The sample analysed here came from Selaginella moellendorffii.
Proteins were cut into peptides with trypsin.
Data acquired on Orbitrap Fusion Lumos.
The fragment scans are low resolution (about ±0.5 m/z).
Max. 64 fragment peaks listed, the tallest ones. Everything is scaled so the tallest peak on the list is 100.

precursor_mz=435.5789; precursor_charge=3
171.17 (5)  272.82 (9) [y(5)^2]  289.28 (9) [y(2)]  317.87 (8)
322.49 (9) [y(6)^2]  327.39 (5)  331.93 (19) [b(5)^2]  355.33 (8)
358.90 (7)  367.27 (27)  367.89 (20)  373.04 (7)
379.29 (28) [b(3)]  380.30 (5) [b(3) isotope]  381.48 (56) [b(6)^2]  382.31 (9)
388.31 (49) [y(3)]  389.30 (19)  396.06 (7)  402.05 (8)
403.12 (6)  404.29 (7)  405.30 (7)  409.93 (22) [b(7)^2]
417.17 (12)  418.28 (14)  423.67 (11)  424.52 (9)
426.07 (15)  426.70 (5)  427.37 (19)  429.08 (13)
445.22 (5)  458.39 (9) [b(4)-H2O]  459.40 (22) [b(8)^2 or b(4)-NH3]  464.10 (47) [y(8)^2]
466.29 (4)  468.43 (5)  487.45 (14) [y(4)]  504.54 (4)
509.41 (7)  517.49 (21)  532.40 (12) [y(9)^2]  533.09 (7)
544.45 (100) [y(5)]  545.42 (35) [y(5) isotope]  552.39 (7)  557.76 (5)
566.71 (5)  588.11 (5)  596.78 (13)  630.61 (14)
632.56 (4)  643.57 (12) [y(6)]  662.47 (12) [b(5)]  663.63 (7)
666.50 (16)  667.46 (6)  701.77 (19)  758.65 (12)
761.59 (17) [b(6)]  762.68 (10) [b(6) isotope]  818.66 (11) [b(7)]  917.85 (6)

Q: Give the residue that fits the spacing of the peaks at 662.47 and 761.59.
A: The spacing of 99.12 matches valine (V), whose residue mass is 99.07.

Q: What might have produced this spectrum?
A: LQHPWVGVVNR (prob. 0.99)

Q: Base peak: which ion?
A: m/z: 544.45 | Ion: y(5) | Description: the last 5 residues (GVVNR), charge 1+

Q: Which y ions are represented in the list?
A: y2, y3, y4, y5, y6, y8 and y9.

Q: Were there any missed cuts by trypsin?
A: Missed cleavages: none.

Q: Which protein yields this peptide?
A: Uncharacterized protein DL1A-1 (DL1A-1, D8SVZ5), residues 235 to 245.